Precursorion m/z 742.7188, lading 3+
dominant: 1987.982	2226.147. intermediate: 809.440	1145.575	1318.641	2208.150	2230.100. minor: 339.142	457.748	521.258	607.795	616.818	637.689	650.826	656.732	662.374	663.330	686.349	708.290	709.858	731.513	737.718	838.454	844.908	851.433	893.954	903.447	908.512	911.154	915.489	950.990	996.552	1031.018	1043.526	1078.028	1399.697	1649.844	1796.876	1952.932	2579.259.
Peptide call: (+26)-LVSNHSLHETSSVFVDSLTK - 40%
Assigned peaks: int. SNH = 339.142, b8²⁺ = 457.748, b11-NH3²⁺ = 607.795, b12-H2O²⁺ = 650.826, y6 = 662.374, y18³⁺ = 663.330, y7 = 809.440, y16²⁺ = 893.954, y8 = 908.512, b9 = 1043.526, b12 = 1318.641, b13-H2O = 1399.697, y15 = 1649.844, y18 = 1987.982, p = 2226.147

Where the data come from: Species: Homo sapiens. Digestion protease: trypsin. Acquired on timsTOF Pro. Fragments with a clear isotope pattern were recalculated as singly charged ions.